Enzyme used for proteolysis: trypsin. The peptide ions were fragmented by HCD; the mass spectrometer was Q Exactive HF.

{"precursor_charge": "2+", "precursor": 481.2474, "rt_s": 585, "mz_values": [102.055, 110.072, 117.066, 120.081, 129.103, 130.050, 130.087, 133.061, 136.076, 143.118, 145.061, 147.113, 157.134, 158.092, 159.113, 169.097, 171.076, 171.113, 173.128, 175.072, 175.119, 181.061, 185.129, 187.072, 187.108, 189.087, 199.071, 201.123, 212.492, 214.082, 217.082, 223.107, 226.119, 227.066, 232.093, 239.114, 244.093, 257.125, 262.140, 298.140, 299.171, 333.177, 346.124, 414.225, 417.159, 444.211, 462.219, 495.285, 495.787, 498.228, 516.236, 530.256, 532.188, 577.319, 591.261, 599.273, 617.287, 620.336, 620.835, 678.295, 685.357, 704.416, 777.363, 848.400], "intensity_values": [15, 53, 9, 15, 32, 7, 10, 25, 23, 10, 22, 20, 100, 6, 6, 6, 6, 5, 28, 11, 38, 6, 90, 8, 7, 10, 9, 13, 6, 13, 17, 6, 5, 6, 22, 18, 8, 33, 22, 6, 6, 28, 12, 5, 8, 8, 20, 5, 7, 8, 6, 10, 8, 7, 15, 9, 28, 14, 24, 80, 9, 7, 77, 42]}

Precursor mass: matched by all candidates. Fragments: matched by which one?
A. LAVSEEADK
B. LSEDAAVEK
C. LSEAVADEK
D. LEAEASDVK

Best fit: A

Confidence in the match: 99%
Fragment ions: 102.055: Imm-E | 129.103: y1-H2O | 130.087: y1-NH3 | 143.118: int. AV-CO | 147.113: y1 | 157.134: a2 | 159.113: int. VS-CO | 169.097: int. VS-H2O | 171.113: int. AV | 185.129: b2 | 187.072: int. AD | 187.108: int. VS | 189.087: int. SE-CO | 199.071: int. SE-H2O | 217.082: int. SE | 262.140: y2 | 333.177: y3 | 346.124: int. SEE | 417.159: int. SEEA | 444.211: y4-H2O | 462.219: y4 | 591.261: y5 | 678.295: y6 | 777.363: y7 | 848.400: y8